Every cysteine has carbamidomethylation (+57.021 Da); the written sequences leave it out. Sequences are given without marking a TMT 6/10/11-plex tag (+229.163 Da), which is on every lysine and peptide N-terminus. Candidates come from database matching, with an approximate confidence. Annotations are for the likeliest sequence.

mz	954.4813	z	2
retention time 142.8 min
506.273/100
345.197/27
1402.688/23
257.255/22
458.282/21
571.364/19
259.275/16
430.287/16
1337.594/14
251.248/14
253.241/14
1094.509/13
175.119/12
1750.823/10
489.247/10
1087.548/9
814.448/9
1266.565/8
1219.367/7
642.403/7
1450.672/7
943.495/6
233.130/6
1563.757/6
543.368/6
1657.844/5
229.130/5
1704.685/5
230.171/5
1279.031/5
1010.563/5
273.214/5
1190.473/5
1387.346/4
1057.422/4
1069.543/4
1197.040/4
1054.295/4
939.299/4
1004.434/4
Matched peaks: 506.27 is y4, 345.20 is b1, 1402.69 is b12, 458.28 is b2, 571.36 is b3, 430.29 is a2, 1337.59 is y13, 1094.51 is y10, 175.12 is y1, 489.25 is y4-17, 1087.55 is b9, 814.45 is b6, 1266.57 is y12, 642.40 is b4, 1450.67 is y14, 943.50 is b7, 1563.76 is y15, 543.37 is a3, 229.13 is y2-17, 230.17 is intact tag, 1069.54 is b9-18
Putative IDs:
#1 DLLAGDESGLSDPYAR [high]
Modified residues: only the fixed ones
Monoisotopic mass: 1906.9475 Da
Error: +0.3 ppm
Explained intensity: 69%
Bonds covered: 9 of 15
Protein: C2 domain-containing protein (MGAL_10B067015, A0A8B6FZ76)
Position in protein: 533-548
Organism: Mytilus galloprovincialis
Measured neutral mass: 1906.948 Da
Order not shown by the fragments: G5-D6, S8-G9, L10-D12, P13-A15

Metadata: The sample originates from Mytilus galloprovincialis. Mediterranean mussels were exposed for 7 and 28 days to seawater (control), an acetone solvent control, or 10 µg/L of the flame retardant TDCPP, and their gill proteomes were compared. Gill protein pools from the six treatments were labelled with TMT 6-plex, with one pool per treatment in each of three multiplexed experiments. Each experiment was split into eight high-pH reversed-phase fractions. Conditions of this sample: run type: fraction series; material: gills; mixed conditions: control, solvent control (acetone) and TDCPP 10 µg/L at 7 and 28 days; extract: high pH reversed-phase peptide fraction; fraction: fraction 1. Cleavage enzyme: trypsin. Instrument for these spectra: LTQ Orbitrap Elite.